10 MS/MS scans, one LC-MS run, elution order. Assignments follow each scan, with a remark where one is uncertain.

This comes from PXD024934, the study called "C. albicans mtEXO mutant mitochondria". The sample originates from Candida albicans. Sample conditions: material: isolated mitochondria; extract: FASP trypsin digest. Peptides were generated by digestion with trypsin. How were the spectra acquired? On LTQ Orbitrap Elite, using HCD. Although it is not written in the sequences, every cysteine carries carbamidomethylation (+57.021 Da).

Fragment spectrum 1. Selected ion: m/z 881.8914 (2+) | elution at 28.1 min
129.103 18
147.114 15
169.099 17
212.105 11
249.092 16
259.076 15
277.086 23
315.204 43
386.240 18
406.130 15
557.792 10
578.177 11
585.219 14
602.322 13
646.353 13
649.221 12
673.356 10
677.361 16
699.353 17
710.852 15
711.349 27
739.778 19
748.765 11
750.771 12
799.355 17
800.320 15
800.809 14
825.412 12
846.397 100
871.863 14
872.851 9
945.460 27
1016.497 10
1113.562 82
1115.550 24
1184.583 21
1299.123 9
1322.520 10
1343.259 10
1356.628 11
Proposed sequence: M[Oxidation]EEGDAPAGGASASEAPAK via the M+1 peak (confident, 99%)
Molecular formula: C70H112N20O31S
Bonds covered: 11 of 18
Explained peaks:
* 129.10 = y1-H2O
* 147.11 = y1
* 169.10 = int AP
* 249.09 = a2
* 259.08 = b2-H2O
* 277.09 = b2
* 315.20 = y3
* 386.24 = y4
* 406.13 = b3
* 578.18 = b5
* 585.22 = b6-CH4SO
* 602.32 = y6
* 649.22 = b6
* 673.36 = y7
* 799.36 = y18-NH3++
* 945.46 = y11
* 1016.50 = y12
* 1113.56 = y13
* 1184.58 = y14
* 1356.63 = y16

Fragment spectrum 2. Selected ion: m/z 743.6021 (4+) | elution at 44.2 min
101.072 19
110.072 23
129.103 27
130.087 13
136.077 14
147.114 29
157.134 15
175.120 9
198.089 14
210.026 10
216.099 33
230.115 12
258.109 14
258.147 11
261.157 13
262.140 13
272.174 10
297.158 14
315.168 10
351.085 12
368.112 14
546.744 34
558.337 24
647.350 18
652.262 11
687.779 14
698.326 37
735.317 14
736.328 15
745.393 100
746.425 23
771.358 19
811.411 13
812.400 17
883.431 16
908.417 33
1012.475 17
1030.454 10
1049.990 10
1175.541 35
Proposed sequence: QESQSAIQSGN[Deamidated]GHHELLNNNLGDQHGGK via the M+1 peak (tentative, 40%) / QESQSAIQSGNGHHELLNNN[Deamidated]LGDQHGGK via the M+1 peak (doubtful, 5%) / QESQSAIQSGNGHHELLN[Deamidated]NNLGDQHGGK via the M+1 peak (doubtful, 5%) / QESQSAIQSGNGHHELLNN[Deamidated]NLGDQHGGK via the M+1 peak (doubtful, 5%) / another sequence or form (tentative, 45%)
Explained peaks (first sequence):
* 101.07 = a1
* 110.07 = imm. H
* 129.10 = y1-H2O
* 130.09 = y1-NH3
* 147.11 = y1
* 230.12 = a2
* 258.11 = b2
* 261.16 = y3
* 698.33 = y7
* 811.41 = y8
* 883.43 = y16-NH3++
* 1049.99 = y20++

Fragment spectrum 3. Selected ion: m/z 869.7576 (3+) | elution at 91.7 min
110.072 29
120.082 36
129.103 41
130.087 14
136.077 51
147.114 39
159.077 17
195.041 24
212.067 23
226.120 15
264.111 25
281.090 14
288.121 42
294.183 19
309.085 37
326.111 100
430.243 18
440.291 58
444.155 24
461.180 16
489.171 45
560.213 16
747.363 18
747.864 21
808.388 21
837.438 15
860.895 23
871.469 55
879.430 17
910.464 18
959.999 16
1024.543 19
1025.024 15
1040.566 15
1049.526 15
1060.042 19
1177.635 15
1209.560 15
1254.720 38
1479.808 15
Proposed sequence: N[Ammonia-loss]NNYAEVEQGISQHSANLQSPPVK (doubtful, 20%) / NN[Ammonia-loss]NYAEVEQGISQHSANLQSPPVK (doubtful, 20%) / another sequence or form (tentative, 60%)
Explained peaks (first sequence):
* 110.07 = imm. H
* 129.10 = y1-H2O
* 130.09 = y1-NH3
* 136.08 = imm. Y
* 147.11 = y1
* 159.08 = int SA
* 195.04 = b2-NH3
* 212.07 = b2
* 294.18 = int PPV
* 309.09 = b3-NH3
* 326.11 = b3
* 440.29 = y4
* 461.18 = a4
* 489.17 = b4
* 560.21 = b5
* 837.44 = y16-NH3++
* 910.46 = y17++
* 960.00 = y18++
* 1024.54 = y19++
* 1040.57 = y10
* 1060.04 = y20++
* 1177.64 = y11

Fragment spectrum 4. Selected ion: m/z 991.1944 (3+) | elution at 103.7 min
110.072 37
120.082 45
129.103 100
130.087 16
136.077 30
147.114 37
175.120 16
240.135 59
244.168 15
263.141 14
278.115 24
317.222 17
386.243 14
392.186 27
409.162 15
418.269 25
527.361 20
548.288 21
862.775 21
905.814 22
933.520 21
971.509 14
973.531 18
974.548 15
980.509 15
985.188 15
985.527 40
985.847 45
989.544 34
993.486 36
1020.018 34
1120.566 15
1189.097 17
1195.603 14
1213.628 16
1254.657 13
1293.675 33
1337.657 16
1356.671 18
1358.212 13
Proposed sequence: EKKPIHAEPPSFVEQSTAAEILETGIK with a sodium ion in place of a proton (+21.982 Da); the site is not settled (tentative, 40%) / another sequence or form (tentative, 60%)
Explained peaks:
* 110.07 = imm. H
* 120.08 = imm. F
* 129.10 = y1-H2O
* 130.09 = y1-NH3
* 147.11 = y1
* 240.14 = b2-H2O
* 317.22 = y3
* 386.24 = b3
* 418.27 = y4
* 548.29 = int PIHAE
* 862.78 = y24+++
* 933.52 = b8
* 971.51 = y18++
* 985.19 = parent-H2O+++
* 985.53 = parent-NH3+++
* 1020.02 = y19++
* 1293.68 = y24++
* 1356.67 = b25++

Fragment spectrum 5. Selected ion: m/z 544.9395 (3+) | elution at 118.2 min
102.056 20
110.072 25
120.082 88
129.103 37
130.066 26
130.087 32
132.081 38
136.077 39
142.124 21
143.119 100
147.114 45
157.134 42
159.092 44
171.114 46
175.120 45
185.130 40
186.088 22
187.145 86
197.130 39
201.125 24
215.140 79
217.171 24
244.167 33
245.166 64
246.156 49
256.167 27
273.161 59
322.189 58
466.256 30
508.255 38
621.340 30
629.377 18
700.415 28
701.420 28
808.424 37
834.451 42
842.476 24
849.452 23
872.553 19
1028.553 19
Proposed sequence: none found

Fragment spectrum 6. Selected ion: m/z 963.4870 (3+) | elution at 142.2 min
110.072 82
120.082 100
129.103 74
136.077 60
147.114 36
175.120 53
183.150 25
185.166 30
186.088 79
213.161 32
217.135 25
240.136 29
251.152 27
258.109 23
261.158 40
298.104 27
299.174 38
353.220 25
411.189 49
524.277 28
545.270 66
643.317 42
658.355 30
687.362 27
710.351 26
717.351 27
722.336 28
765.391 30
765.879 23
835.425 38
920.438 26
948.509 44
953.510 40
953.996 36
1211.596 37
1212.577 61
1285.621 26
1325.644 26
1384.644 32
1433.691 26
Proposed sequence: HLGLEHPIESGDFPFYVLIETSGSNK via the M+2 peak (fairly confident, 90%)
Molecular formula: C132H196N32O41
Bonds covered: 9 of 25
Explained peaks:
* 110.07 = imm. H
* 120.08 = imm. F
* 129.10 = y1-H2O
* 136.08 = imm. Y
* 147.11 = y1
* 251.15 = b2
* 261.16 = y2
* 643.32 = b12++
* 687.36 = b6
* 722.34 = y7
* 835.43 = y8
* 920.44 = b16++
* 948.51 = y9
* 1285.62 = b12

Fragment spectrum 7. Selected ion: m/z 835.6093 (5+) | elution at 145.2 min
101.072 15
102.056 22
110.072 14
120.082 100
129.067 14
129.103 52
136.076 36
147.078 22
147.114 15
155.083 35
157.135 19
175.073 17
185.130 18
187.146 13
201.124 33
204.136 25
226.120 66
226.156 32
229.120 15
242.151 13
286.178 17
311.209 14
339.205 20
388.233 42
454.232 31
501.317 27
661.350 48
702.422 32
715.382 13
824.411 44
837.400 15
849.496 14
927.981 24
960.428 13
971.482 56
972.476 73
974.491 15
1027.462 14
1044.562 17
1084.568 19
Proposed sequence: SSPGALDLSEEDFQEHFGFPKPSTDKELIFYCLGGVR via the M+1 peak (tentative, 60%) / another sequence or form (tentative, 40%)
Explained peaks:
* 101.07 = imm. Q
* 102.06 = imm. E
* 110.07 = imm. H
* 120.08 = imm. F
* 129.07 = int GA
* 136.08 = imm. Y
* 147.08 = a2
* 155.08 = int PG
* 157.14 = int AL-CO
* 175.07 = b2
* 185.13 = int AL
* 201.12 = int LS
* 226.12 = int PGA
* 226.16 = int PK
* 229.12 = int LD
* 242.15 = int GAL
* 339.21 = int PGAL
* 388.23 = y4
* 454.23 = int PGALD
* 501.32 = y5
* 661.35 = y6
* 824.41 = y7
* 927.98 = y16++
* 971.48 = y8
* 1084.57 = y9

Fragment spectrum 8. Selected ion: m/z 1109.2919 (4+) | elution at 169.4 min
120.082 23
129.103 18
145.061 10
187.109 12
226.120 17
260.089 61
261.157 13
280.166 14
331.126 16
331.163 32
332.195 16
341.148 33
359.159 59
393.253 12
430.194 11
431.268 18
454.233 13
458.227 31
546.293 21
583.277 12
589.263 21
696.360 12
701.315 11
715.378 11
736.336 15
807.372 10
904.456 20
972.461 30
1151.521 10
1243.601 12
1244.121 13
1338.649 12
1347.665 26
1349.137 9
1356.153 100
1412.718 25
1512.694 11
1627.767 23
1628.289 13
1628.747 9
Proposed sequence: SGDVVMFATDGVTDNVIPQDIELFLKDHEETNQLDDVANK via the M+2 peak (fairly confident, 85%) / another sequence or form (doubtful, 15%)
Molecular formula: C191H299N49O70S
Bonds covered: 16 of 39
Explained peaks:
* 120.08 = imm. F
* 129.10 = y1-H2O
* 145.06 = b2
* 226.12 = int PQ
* 260.09 = b3
* 261.16 = y2
* 331.13 = int TDN
* 331.16 = y6++
* 332.20 = y3
* 341.15 = b4-H2O
* 359.16 = b4
* 430.19 = int VTDN
* 431.27 = y4
* 454.23 = int IPQD
* 458.23 = b5
* 546.29 = y5
* 583.28 = int PQDIE
* 589.26 = b6
* 696.36 = int PQDIEL
* 736.34 = b7
* 807.37 = b8
* 904.46 = y23+++
* 1243.60 = y21++
* 1347.67 = y23-NH3++
* 1356.15 = y23++
* 1412.72 = y24++
* 1512.69 = y13

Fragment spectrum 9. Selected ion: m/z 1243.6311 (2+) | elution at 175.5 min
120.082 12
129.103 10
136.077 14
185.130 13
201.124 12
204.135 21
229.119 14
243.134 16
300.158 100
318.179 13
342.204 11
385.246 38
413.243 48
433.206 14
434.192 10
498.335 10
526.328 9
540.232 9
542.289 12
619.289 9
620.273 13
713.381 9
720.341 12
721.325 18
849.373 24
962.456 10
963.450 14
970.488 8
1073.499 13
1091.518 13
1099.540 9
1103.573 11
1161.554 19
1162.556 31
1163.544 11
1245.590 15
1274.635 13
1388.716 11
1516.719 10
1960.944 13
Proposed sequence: LADLIEEN[Deamidated]AELLAQIETWDNGK (fairly confident, 85%) / LADLIEENAELLAQIETWDNGK via the M+1 peak (doubtful, 5%)
Molecular formula: C109H172N26O40
Bonds covered: 15 of 21
Explained peaks (first sequence):
* 129.10 = y1-H2O
* 185.13 = b2
* 201.12 = int DL-CO
* 204.14 = y2
* 229.12 = int DL
* 243.13 = int IE
* 300.16 = b3
* 318.18 = y3
* 342.20 = int DLI
* 385.25 = a4
* 413.24 = b4
* 433.21 = y4
* 498.34 = a5
* 526.33 = b5
* 619.29 = y5
* 720.34 = y6
* 849.37 = y7
* 962.46 = y8
* 970.49 = b9
* 1073.50 = y9-NH3
* 1099.54 = b10
* 1161.55 = y10
* 1274.64 = y11
* 1960.94 = y17

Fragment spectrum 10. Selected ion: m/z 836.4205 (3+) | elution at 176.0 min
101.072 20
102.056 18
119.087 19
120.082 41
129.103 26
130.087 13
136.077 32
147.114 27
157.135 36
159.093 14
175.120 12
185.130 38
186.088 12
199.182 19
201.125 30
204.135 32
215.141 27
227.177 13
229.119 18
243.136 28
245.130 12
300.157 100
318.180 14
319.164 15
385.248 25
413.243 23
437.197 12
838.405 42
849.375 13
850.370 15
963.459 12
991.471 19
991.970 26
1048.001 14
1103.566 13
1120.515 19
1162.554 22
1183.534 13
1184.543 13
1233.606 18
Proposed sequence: LADLIEENAELLAQIETWDNGK with a sodium ion in place of a proton (+21.982 Da) (unlocalised) (tentative, 40%) / another sequence or form (tentative, 60%)
Explained peaks:
* 101.07 = imm. Q
* 102.06 = imm. E
* 129.10 = y1-H2O
* 130.09 = y1-NH3
* 147.11 = y1
* 157.14 = a2
* 159.09 = imm. W
* 185.13 = b2
* 186.09 = int NA
* 199.18 = int LI-CO
* 201.13 = int DL-CO
* 204.14 = y2
* 215.14 = int IE-CO
* 227.18 = int LI
* 229.12 = int DL
* 243.14 = int IE
* 300.16 = b3
* 318.18 = y3
* 385.25 = a4
* 413.24 = b4
* 849.38 = y7
* 991.47 = b9
* 1048.00 = y18++
* 1120.52 = b10
* 1233.61 = b11